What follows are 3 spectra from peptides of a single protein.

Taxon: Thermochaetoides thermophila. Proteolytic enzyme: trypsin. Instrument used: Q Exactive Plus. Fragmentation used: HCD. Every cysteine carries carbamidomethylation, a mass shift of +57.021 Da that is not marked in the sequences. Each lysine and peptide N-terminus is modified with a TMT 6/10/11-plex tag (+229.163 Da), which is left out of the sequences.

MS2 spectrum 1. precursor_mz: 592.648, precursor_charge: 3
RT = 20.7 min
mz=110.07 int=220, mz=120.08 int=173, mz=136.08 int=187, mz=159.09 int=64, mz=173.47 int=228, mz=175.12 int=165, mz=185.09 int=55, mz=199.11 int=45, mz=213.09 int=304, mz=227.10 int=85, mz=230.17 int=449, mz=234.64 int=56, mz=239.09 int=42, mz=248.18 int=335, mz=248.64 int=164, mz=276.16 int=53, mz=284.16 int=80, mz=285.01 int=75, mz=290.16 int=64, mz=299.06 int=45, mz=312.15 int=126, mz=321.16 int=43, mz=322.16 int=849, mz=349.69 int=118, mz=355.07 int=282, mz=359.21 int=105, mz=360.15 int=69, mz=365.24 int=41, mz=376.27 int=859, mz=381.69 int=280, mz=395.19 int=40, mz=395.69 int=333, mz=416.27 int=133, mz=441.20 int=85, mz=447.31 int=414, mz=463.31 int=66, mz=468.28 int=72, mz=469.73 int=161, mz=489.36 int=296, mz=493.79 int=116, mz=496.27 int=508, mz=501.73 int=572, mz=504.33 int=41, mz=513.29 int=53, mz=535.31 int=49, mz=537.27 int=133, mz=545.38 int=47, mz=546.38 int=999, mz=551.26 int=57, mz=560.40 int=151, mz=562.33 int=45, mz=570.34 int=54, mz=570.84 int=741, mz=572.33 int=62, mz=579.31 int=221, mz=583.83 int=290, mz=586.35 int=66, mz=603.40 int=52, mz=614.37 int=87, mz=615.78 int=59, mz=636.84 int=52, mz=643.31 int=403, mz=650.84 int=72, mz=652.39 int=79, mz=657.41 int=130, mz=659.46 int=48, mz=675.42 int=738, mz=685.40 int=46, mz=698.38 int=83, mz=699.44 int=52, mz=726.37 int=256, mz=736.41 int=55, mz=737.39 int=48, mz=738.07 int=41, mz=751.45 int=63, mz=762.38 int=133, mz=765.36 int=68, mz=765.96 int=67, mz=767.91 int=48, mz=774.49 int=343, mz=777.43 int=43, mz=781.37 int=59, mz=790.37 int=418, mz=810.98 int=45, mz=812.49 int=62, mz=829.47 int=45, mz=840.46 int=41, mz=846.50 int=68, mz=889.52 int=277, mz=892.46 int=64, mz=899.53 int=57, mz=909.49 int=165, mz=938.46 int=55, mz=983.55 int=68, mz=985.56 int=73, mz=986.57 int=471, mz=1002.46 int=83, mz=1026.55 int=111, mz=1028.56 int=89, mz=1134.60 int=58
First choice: EHM[Oxidation]FPDVEGLK, probability 99%
Peak assignments:
y1 376.27
y2 489.36
y3 546.38
y4 675.42
y5 774.49
y6 889.52
y7 986.57
y7²⁺ 493.79
b1 359.21
b2 496.27
b2²⁺ 248.64
b3 643.31
b3²⁺ 322.16
b4 790.37
b4²⁺ 395.69
b6 1002.46
b6²⁺ 501.73
b7²⁺ 551.26
b8²⁺ 615.78
y4-H2O 657.41
b3-CH4SO 579.31
b4-CH4SO 726.37
b6-CH4SO 938.46
a2 468.28
a4 762.38
int. PD-CO 185.09
int. PD 213.09
int. PDV 312.15
int. FPD 360.15
int. PDVE 441.20
immonium H 110.07
immonium F 120.08
whole tag 230.17

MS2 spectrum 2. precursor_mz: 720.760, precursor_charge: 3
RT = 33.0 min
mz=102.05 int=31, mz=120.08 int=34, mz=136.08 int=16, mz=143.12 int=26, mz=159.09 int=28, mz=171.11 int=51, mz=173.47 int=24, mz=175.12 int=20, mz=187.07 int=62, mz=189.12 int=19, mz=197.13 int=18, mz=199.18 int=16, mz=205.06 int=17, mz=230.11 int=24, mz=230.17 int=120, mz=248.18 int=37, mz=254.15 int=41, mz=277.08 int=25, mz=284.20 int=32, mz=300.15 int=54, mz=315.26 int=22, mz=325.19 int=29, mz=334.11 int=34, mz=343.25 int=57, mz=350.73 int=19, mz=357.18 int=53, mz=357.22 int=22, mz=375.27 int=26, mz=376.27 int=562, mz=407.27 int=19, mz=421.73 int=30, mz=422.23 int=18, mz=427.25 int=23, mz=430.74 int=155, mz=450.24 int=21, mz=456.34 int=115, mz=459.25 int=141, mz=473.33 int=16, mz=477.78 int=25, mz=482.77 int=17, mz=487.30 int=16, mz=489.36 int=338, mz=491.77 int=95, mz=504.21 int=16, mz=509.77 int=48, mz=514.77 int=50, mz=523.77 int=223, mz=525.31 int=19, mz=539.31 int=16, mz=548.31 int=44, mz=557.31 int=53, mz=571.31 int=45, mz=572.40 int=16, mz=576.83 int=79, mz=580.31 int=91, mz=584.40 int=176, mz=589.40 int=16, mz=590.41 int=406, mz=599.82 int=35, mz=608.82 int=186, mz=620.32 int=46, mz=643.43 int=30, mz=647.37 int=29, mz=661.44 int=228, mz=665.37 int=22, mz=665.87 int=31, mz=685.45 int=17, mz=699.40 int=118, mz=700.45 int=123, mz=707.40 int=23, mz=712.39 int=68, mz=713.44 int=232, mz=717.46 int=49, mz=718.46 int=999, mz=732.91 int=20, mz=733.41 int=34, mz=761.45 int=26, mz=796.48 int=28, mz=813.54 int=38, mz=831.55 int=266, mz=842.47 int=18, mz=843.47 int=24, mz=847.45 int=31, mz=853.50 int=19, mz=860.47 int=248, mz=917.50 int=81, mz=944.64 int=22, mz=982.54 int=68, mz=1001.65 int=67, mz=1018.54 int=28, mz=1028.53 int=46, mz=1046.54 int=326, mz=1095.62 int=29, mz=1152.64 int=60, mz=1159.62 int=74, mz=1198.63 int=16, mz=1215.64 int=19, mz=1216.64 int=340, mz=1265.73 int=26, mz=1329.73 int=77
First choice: ILQEM[Oxidation]GELGLLGATIK, probability 99%
Peak assignments:
y1 376.27
y2 489.36
y3 590.41
y4 661.44
y5 718.46
y6 831.55
y7 944.64
y8 1001.65
b1 343.25
b2 456.34
b3 584.40
b4 713.44
b5 860.47
b6 917.50
b7 1046.54
b8 1159.62
b9 1216.64
b10 1329.73
y3-H2O 572.40
y4-H2O 643.43
y5-H2O 700.45
y5-H2O²⁺ 350.73
y6-H2O 813.54
y6-H2O²⁺ 407.27
b5-CH4SO 796.48
b5-H2O 842.47
b6-CH4SO 853.50
b7-CH4SO 982.54
b7-H2O 1028.53
b8-CH4SO 1095.62
b9-CH4SO 1152.64
b9-H2O 1198.63
b10-CH4SO 1265.73
a1 315.26
a4 685.45
a7 1018.54
int. LG-CO 143.12
int. LG 171.11
int. GE 187.07
int. M[Oxidation]G 205.06
int. GAT 230.11
int. EM[Oxidation] 277.08
int. LGL 284.20
int. GEL 300.15
int. EM[Oxidation]G 334.11
int. GELG 357.18
immonium E 102.05
whole tag 230.17

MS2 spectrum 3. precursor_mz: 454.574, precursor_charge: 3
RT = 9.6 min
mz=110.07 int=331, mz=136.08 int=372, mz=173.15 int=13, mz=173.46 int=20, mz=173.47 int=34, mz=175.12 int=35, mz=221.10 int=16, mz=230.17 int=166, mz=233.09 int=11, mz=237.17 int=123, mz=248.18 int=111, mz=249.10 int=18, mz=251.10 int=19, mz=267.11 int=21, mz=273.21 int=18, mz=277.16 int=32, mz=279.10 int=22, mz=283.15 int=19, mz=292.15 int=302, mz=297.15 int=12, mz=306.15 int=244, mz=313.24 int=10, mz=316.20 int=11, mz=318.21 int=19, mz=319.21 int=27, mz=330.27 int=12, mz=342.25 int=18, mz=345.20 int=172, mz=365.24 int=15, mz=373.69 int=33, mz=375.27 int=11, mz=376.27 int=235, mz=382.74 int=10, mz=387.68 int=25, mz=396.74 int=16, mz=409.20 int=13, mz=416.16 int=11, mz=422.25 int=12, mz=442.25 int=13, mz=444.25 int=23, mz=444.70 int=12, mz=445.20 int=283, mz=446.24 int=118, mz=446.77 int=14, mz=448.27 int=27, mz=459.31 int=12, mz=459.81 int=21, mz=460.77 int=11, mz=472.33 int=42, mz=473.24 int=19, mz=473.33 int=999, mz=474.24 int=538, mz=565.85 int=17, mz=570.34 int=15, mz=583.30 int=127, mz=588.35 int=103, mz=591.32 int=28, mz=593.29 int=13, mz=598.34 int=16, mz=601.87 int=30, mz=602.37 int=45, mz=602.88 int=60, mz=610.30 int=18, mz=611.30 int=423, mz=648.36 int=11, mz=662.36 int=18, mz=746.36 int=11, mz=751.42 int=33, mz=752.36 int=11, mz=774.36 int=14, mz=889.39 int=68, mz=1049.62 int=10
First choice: DEHYDPK, probability 99%
Peak assignments:
y1 376.27
y2 473.33
y2²⁺ 237.17
y3 588.35
y4 751.42
b1 345.20
b2 474.24
b3 611.30
b3²⁺ 306.15
b4 774.36
b4²⁺ 387.68
b5 889.39
b5²⁺ 445.20
y3-H2O 570.34
b3-H2O 593.29
b3-H2O²⁺ 297.15
a2 446.24
a3 583.30
a4 746.36
int. EH-H2O 249.10
int. YD-CO 251.10
int. EH 267.11
int. YD 279.10
int. HYD 416.16
immonium H 110.07
immonium Y 136.08
whole tag 230.17

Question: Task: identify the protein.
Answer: glutaryl-CoA dehydrogenase (ETF) (CTHT_0016680, G0S2B8, Chaetomium thermophilum).

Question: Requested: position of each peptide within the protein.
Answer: DEHYDPK (76-82), ILQEMGELGLLGATIK (83-98), EHMFPDVEGLK (266-276).

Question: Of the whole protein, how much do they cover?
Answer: They cover 8% of the protein, 34 of its 428 residues.